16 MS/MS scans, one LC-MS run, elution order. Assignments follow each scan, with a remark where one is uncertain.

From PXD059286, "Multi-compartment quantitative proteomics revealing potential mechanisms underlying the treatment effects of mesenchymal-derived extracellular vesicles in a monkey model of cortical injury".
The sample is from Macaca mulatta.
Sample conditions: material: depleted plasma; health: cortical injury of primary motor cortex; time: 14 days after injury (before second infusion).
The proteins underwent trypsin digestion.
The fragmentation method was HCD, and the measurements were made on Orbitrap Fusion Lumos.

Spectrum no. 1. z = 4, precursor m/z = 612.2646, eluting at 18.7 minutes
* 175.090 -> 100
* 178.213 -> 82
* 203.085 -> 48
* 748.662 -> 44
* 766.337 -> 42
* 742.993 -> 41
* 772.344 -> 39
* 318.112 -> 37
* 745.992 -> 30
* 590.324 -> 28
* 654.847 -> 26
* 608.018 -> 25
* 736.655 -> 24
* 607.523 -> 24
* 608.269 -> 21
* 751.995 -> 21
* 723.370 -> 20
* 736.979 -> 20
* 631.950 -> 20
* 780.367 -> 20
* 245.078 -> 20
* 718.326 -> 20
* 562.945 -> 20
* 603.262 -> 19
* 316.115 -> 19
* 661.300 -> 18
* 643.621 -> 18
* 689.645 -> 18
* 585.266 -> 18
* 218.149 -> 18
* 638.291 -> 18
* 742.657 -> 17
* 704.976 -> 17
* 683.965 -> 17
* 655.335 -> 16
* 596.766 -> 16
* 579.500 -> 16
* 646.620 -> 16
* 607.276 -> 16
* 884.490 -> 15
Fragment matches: 218.149 [y(2) +AK] | 884.490 [y(8)] | 590.324 [y(11)++ +GTH] | 654.847 [y(12)++ +E] | 723.370 [y(13)++ +H] | 643.621 [y(18)+++] | 748.662 [y(21)+++ +DEA] | 772.344 [y(22)+++ +A] | 203.085 [b(2) +MA] | 318.112 [b(3) +D] | 175.090 [a(2)] | 608.018 [prec-NH3++++] | 316.115 [internal ADE] | 608.269 [prec-NH3++++ M+1]
Ranking:
* MADEAGSEADHEGTHSTKRGHAK with an aluminium ion in place of three protons (+23.958 Da); the site is not settled	toss-up

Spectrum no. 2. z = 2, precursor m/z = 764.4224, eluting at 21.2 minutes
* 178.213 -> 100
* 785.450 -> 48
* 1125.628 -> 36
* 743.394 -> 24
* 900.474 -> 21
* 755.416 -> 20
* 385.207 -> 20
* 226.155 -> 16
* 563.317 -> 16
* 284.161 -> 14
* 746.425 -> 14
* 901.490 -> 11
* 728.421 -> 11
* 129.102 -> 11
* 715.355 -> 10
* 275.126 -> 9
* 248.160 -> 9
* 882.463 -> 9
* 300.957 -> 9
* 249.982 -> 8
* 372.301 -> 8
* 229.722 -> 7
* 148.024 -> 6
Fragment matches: 248.160 [y(2) +TK] | 728.421 [y(7)] | 785.450 [y(8) +G] | 900.474 [y(9) +N(deam)] | 1125.628 [y(11) +PK] | 563.317 [y(11)++] | 743.394 [b(7)] | 129.102 [y(1)-H2O] | 882.463 [y(9)-H2O] | 284.161 [b(3)-H2O] | 385.207 [b(4)-H2O] | 755.416 [prec-H2O++] | 226.155 [internal PK]
Ranking:
* VTTTPKN(deam)GPGPTKTK	very likely

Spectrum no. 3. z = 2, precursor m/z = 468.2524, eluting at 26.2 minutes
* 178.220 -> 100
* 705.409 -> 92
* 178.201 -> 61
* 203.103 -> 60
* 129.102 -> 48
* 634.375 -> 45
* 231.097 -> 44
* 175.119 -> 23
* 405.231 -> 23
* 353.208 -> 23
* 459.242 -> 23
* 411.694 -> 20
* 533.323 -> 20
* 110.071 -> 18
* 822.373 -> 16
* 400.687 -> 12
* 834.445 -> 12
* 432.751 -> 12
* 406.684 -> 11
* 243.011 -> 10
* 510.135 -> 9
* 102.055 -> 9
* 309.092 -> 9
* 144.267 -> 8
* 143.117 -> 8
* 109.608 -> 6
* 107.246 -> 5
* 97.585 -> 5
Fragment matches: 175.119 [y(1) +R] | 405.231 [y(3) +MV] | 533.323 [y(4) +K] | 634.375 [y(5) +T] | 705.409 [y(6) +A] | 353.208 [y(6)++] | 834.445 [y(7) +E] | 231.097 [b(2) +TE] | 203.103 [a(2)] | 459.242 [prec-H2O++] | 102.055 [E immonium]
Ranking:
* TEATKMVR	near certain

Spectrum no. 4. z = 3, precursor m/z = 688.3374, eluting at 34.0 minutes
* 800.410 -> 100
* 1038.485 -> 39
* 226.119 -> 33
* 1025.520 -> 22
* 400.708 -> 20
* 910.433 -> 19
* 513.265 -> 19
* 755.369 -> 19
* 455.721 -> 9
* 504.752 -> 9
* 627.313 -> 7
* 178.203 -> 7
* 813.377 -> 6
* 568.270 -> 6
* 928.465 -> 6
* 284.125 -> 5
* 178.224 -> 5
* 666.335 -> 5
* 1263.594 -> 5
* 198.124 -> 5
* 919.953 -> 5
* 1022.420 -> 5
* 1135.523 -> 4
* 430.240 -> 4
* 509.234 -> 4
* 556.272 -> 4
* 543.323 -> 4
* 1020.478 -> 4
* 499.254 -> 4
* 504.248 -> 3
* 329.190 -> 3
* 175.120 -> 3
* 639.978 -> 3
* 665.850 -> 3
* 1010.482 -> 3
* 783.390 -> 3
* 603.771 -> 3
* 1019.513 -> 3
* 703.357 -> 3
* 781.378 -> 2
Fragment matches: 175.120 [y(1) +R] | 329.190 [y(3) +GP] | 430.240 [y(4) +T] | 543.323 [y(5) +L] | 703.357 [y(6) +C(cam)] | 800.410 [y(7) +P] | 400.708 [y(7)++] | 928.465 [y(8) +Q] | 1025.520 [y(9) +P] | 513.265 [y(9)++] | 627.313 [b(7)] | 755.369 [b(9) +GA] | 1038.485 [b(12) +PGE] | 1135.523 [b(13) +P] | 568.270 [b(13)++] | 1263.594 [b(14) +Q] | 783.390 [y(7)-NH3] | 504.752 [y(9)-NH3++] | 1020.478 [b(12)-H2O] | 198.124 [internal PQ-CO] | 226.119 [internal PQ] | 284.125 [internal GP(ox)P(ox)] | 499.254 [internal P(ox)P(ox)GSK] | 509.234 [internal PGEPQ] | 556.272 [internal P(ox)P(ox)GSKG]
Ranking:
* AGP(ox)P(ox)GSKGAPGEPQPC(cam)LTGPR	toss-up
* AGPP(ox)GSKGAP(ox)GEPQPC(cam)LTGPR	long shot
The site of the modification is ambiguous.

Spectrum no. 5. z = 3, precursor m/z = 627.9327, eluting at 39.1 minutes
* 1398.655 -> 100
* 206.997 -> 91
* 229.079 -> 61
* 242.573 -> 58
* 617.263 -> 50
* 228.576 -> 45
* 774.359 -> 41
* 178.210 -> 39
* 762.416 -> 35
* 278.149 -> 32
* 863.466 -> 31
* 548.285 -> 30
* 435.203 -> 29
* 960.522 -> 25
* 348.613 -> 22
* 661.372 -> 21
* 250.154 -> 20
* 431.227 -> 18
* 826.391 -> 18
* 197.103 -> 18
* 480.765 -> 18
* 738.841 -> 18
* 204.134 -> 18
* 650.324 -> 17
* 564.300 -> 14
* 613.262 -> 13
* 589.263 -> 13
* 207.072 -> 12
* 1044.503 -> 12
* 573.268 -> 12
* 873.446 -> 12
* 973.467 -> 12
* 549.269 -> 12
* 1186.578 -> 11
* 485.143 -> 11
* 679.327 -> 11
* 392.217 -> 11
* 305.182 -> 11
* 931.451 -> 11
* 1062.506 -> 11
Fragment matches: 204.134 [y(2) +GK] | 305.182 [y(3) +T] | 392.217 [y(4) +S] | 564.300 [y(6) +TA] | 679.327 [y(7) +D] | 826.391 [y(8) +F] | 973.467 [y(9) +F] | 1044.503 [y(10) +A] | 1186.578 [y(12) +AA] | 431.227 [b(3) +HRH] | 348.613 [b(5)++ +PD(fe)] | 549.269 [y(11)-H2O++]
Ranking:
* HRHPDAAAFFDTASTGK with an iron(III) ion in place of three protons (+52.911 Da) (unlocalised)	very likely

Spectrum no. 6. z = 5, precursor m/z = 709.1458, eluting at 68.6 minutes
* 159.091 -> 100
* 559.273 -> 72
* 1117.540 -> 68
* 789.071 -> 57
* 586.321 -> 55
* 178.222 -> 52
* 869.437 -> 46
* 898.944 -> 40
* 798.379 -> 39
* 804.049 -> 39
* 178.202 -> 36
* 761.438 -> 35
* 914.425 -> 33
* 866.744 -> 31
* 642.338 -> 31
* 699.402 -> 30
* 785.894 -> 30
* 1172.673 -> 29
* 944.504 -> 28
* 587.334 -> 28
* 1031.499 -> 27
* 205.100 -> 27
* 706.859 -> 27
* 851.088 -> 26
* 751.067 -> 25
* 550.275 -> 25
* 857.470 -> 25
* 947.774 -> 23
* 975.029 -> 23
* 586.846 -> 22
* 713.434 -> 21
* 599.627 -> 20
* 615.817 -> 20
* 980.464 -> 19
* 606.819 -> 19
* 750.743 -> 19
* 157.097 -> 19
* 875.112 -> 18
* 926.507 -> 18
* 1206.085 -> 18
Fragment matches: 550.275 [y(8)++] | 606.819 [y(9)++ +I] | 642.338 [y(10)++ +A] | 706.859 [y(11)++ +E] | 785.894 [y(13)++ +GT] | 898.944 [y(15)++ +PE] | 599.627 [y(15)+++] | 980.464 [y(16)++ +Y] | 804.049 [y(20)+++] | 947.774 [y(24)+++] | 586.321 [b(5)] | 699.402 [b(6) +L] | 857.470 [b(8) +TG] | 944.504 [b(9) +S] | 926.507 [b(9)-H2O] | 159.091 [W immonium]
Ranking:
* KNTEILTGSWPDHTYPEGTEAIYKC(cam)RPGYR selected as M+2	very likely

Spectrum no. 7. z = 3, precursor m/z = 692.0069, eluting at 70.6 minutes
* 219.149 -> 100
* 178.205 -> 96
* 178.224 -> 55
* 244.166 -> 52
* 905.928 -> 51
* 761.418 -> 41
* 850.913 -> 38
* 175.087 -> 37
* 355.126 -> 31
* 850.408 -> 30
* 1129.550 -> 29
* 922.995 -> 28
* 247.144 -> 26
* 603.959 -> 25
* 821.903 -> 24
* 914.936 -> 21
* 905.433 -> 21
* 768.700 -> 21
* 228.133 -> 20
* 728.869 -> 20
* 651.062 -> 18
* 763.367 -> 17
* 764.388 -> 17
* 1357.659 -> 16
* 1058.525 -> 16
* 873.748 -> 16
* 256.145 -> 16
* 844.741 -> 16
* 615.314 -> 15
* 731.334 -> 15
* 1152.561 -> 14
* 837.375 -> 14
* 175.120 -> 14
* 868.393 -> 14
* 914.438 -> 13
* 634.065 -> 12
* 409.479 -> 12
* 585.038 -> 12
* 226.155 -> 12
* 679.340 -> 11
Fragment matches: 244.166 [y(2) +PK] | 764.388 [y(14)++] | 821.903 [y(15)++ +N(deam)] | 850.408 [y(16)++ +G] | 914.438 [y(17)++ +Q] | 247.144 [b(2) +FV] | 226.155 [y(2)-H2O] | 905.433 [y(17)-H2O++] | 905.928 [y(17)-NH3++] | 219.149 [a(2)] | 850.913 [y(16)++ M+1] | 914.936 [y(17)++ M+1]
Ranking:
* FVQGN(deam)SIEVAC(cam)HPGYGLPK	very likely

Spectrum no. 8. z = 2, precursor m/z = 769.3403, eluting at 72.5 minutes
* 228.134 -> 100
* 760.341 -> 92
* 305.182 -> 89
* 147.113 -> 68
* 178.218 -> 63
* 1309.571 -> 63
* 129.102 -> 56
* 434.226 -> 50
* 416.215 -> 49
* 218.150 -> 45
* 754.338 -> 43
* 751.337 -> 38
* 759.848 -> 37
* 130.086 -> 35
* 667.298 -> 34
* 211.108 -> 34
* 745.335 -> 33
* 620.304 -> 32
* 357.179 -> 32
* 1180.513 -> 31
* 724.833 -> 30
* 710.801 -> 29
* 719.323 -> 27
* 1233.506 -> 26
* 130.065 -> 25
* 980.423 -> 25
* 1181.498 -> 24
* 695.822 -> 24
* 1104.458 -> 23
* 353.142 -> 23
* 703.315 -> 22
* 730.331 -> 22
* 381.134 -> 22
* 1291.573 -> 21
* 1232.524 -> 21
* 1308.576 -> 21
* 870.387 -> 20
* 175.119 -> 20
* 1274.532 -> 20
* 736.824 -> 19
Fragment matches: 147.113 [y(1) +K] | 218.150 [y(2) +A] | 305.182 [y(3) +S] | 434.226 [y(4) +E] | 620.304 [y(5) +W] | 228.134 [b(2) +VQ] | 381.134 [b(3) +E(al)] | 1104.458 [b(9)] | 1233.506 [b(10) +E] | 129.102 [y(1)-H2O] | 130.086 [y(1)-NH3] | 416.215 [y(4)-H2O] | 710.801 [y(12)-H2O++] | 211.108 [b(2)-NH3] | 353.142 [a(3)] | 760.341 [prec-H2O++]
Ranking:
* VQESLSSYWESAK and an aluminium ion in place of three protons (+23.958 Da), position not fixed by the fragments	very likely

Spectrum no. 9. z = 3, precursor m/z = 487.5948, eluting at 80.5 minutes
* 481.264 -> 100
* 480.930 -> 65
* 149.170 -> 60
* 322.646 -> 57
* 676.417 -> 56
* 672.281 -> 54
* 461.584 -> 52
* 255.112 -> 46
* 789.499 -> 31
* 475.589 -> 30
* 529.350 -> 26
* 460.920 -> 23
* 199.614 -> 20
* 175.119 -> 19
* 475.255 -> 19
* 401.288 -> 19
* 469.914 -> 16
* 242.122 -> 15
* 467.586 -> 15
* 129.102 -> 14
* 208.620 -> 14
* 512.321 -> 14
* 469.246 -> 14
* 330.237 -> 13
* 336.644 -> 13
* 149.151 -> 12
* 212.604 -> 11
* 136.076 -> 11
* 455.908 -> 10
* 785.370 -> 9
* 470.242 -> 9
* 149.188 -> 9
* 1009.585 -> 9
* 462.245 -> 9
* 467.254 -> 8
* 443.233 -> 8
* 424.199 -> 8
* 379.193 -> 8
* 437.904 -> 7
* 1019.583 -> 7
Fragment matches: 175.119 [y(1) +R] | 401.288 [y(3) +LL] | 529.350 [y(4) +Q] | 676.417 [y(5) +F] | 789.499 [y(6) +L] | 1009.585 [y(8) +GY] | 255.112 [b(4)++] | 672.281 [b(5) +Y] | 336.644 [b(5)++] | 785.370 [b(6) +L] | 512.321 [y(4)-NH3] | 424.199 [a(3)] | 136.076 [Y immonium]
Ranking:
* RRDGYLFQLLR with an aluminium ion in place of three protons (+23.958 Da); the site is not settled	very likely

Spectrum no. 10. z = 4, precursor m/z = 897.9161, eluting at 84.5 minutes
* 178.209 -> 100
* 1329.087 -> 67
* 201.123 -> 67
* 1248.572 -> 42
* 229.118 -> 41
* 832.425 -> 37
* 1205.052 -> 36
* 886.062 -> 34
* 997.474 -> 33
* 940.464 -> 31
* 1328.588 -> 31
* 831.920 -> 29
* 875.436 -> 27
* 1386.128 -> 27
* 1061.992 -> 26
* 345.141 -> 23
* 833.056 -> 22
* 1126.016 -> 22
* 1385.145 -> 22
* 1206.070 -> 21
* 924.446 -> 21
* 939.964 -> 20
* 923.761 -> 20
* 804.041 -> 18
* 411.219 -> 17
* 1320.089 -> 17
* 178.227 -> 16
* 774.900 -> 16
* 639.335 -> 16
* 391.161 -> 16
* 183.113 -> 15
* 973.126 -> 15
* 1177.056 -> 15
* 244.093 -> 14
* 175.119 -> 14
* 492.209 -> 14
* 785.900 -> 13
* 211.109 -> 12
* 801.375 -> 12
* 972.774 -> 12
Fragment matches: 175.119 [y(1) +R] | 639.335 [y(12)++] | 831.920 [y(15)++ +PC(cam)K] | 875.436 [y(16)++ +S] | 939.964 [y(17)++ +E] | 997.474 [y(18)++ +D] | 1061.992 [y(19)++ +E] | 1126.016 [y(20)++ +Q] | 1205.052 [y(22)++ +GT] | 1248.572 [y(23)++ +S] | 1328.588 [y(24)++ +C(cam)] | 886.062 [y(24)+++] | 1385.145 [y(25)++ +L] | 923.761 [y(25)+++] | 972.774 [y(26)+++ +F] | 229.118 [b(2) +EV] | 1320.089 [y(24)-NH3++] | 211.109 [b(2)-H2O] | 411.219 [b(4)-H2O] | 801.375 [b(7)-H2O] | 201.123 [a(2)] | 244.093 [internal DQ] | 345.141 [internal TDQ] | 391.161 [internal DQF] | 492.209 [internal TDQF] | 832.425 [y(15)++ M+1] | 940.464 [y(17)++ M+1] | 1329.087 [y(24)++ M+1]
Ranking:
* EVVTDQFLC(cam)SGTQEDESPC(cam)KGESGGAVFLERR selected as M+1	very likely

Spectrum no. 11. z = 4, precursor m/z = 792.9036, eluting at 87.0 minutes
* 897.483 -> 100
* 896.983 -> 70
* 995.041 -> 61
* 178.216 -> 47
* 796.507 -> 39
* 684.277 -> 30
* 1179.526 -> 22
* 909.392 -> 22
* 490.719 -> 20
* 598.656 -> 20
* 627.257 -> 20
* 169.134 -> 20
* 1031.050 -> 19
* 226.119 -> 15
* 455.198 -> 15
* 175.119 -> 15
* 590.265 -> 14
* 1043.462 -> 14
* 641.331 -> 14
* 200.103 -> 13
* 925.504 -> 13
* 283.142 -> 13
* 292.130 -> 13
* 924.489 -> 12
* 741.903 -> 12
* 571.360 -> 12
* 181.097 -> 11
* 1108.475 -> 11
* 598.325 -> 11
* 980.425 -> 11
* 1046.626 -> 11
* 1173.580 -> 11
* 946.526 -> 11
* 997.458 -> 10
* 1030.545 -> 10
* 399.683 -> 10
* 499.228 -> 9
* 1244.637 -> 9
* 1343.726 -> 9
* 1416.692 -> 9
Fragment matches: 175.119 [y(1) +R] | 571.360 [y(5)] | 796.507 [y(7) +PK] | 896.983 [y(15)++] | 598.325 [y(15)+++] | 946.526 [y(16)++ +V] | 995.041 [y(17)++ +P] | 1030.545 [y(18)++ +A] | 627.257 [b(5)] | 684.277 [b(6) +G] | 909.392 [b(8) +PQ] | 455.198 [b(8)++] | 980.425 [b(9) +A] | 490.719 [b(9)++] | 1108.475 [b(10) +Q] | 1179.526 [b(11) +A] | 590.265 [b(11)++] | 997.458 [b(18)++] | 200.103 [internal QA] | 226.119 [internal PQ] | 283.142 [internal GPQ] | 598.656 [y(15)+++ M+1] | 897.483 [y(15)++ M+1] | 1031.050 [y(18)++ M+1]
Ranking:
* HDTC(cam)LGPQAQAPVPVDFC(cam)QHLPKPVTVR selected as M+1	very likely

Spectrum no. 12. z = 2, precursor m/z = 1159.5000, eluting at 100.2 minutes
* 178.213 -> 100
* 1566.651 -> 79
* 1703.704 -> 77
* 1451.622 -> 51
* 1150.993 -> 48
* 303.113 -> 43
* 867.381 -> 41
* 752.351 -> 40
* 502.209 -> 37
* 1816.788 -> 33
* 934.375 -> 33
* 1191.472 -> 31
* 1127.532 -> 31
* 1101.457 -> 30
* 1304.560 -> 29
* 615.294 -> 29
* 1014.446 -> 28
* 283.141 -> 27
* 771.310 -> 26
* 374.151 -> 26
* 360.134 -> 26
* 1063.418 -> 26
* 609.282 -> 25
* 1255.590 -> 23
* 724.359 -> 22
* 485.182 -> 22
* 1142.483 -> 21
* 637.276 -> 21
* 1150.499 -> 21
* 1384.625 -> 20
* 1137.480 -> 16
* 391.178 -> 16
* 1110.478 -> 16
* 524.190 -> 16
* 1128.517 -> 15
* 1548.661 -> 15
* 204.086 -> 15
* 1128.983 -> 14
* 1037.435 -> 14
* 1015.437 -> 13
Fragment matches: -
Ranking: unidentified

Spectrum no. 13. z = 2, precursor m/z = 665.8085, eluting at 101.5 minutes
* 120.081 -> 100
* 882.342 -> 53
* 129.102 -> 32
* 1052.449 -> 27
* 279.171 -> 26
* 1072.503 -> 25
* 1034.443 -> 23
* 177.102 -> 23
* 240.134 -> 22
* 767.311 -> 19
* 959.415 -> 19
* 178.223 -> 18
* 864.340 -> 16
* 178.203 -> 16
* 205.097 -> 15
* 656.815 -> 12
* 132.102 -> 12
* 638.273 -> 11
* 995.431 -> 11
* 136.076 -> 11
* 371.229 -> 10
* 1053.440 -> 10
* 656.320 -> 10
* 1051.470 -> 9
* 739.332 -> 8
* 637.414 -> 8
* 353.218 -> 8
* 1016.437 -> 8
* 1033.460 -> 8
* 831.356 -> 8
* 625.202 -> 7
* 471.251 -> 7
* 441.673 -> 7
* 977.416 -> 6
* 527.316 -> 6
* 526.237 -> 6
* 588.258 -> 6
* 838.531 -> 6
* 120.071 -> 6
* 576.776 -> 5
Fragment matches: 132.102 [y(1) +L] | 279.171 [y(2) +F] | 371.229 [b(3) +EKL] | 638.273 [b(5) +QD(al)] | 767.311 [b(6) +E] | 882.342 [b(7) +D] | 441.673 [b(7)++] | 995.431 [b(8) +L] | 1052.449 [b(9) +G] | 240.134 [b(2)-H2O] | 353.218 [b(3)-H2O] | 864.340 [b(7)-H2O] | 977.416 [b(8)-H2O] | 1034.443 [b(9)-H2O] | 177.102 [internal GF-CO] | 205.097 [internal GF] | 120.081 [F immonium]
Ranking:
* EKLQDEDLGFL and an aluminium ion in place of three protons (+23.958 Da), position not fixed by the fragments	very likely

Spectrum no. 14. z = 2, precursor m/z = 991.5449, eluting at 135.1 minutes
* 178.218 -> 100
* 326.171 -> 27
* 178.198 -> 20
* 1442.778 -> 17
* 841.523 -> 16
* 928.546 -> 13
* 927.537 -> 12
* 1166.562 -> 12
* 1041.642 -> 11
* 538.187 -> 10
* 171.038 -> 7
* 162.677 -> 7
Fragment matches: 841.523 [y(9)] | 928.546 [y(10) +S] | 1041.642 [y(11) +L] | 1442.778 [y(16)] | 326.171 [b(3) +PLD]
Ranking:
* PLDTLGSEGALSPGGVASLLK	very likely

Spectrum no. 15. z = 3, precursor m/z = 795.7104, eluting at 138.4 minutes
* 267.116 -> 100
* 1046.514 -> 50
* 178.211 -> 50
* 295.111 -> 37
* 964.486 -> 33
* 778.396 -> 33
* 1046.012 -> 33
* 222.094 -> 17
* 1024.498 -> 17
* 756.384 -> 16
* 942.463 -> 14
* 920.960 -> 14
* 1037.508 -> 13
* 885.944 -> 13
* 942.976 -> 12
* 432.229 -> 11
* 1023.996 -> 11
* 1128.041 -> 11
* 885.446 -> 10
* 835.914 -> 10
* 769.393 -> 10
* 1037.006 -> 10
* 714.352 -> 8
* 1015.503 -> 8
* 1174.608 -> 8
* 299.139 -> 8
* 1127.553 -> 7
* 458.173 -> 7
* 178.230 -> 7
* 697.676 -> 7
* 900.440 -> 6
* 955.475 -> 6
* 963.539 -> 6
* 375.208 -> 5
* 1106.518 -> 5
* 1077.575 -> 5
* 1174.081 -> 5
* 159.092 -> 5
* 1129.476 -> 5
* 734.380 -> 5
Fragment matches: 375.208 [y(3) +PMK] | 432.229 [y(4) +G] | 963.539 [y(9)] | 778.396 [y(14)++] | 835.914 [y(15)++ +D] | 885.446 [y(16)++ +V] | 920.960 [y(17)++ +A] | 964.486 [y(18)++ +S] | 1046.012 [y(19)++ +Y] | 697.676 [y(19)+++] | 1127.553 [y(20)++ +Y] | 295.111 [b(2) +MY] | 458.173 [b(3) +Y] | 769.393 [y(14)-H2O++] | 955.475 [y(18)-H2O++] | 1037.006 [y(19)-H2O++] | 1037.508 [y(19)-NH3++] | 267.116 [a(2)] | 885.944 [y(16)++ M+1] | 1046.514 [y(19)++ M+1]
Ranking:
* MYYSAVDPTKDIFTGLIGPMK with a calcium ion in place of two protons (+37.947 Da) (unlocalised)	very likely

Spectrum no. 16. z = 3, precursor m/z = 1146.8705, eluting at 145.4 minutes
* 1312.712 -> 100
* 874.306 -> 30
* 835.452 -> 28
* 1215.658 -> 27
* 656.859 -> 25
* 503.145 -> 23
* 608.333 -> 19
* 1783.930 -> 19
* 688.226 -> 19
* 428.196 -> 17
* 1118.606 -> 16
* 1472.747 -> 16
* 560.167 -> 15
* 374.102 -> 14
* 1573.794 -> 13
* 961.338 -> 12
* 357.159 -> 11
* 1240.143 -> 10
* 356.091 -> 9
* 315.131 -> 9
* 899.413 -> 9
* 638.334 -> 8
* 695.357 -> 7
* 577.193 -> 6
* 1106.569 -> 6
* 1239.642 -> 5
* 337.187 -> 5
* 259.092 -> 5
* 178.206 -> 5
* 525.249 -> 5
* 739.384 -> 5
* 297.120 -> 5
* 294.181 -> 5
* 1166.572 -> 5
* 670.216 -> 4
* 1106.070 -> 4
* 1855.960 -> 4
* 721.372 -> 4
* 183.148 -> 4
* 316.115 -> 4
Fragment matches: 835.452 [y(7)] | 1118.606 [y(10) +PSV] | 1215.658 [y(11) +P] | 608.333 [y(11)++] | 1312.712 [y(12) +P] | 656.859 [y(12)++] | 1472.747 [y(13) +C(cam)] | 1573.794 [y(14) +T] | 1783.930 [y(16) +PI] | 1106.070 [y(20)++] | 1239.642 [y(23)++ +PGI] | 374.102 [b(3) +C(pyrocam)TE] | 503.145 [b(4) +E] | 560.167 [b(5) +G] | 688.226 [b(6) +Q] | 874.306 [b(7) +W] | 961.338 [b(8) +S] | 721.372 [y(6)-NH3] | 356.091 [b(3)-H2O] | 670.216 [b(6)-H2O] | 259.092 [internal EE] | 297.120 [internal EGQ-H2O] | 315.131 [internal EGQ] | 316.115 [internal EEG] | 357.159 [internal PVC(cam)] | 428.196 [internal WSPG] | 525.249 [internal PVC(cam)AP] | 638.334 [internal PVC(cam)API] | 1106.569 [y(20)++ M+1] | 1240.143 [y(23)++ M+1]
Ranking:
* C(pyrocam)TEEGQWSPGIPVC(cam)APITC(cam)PPPSVPMFATLR	toss-up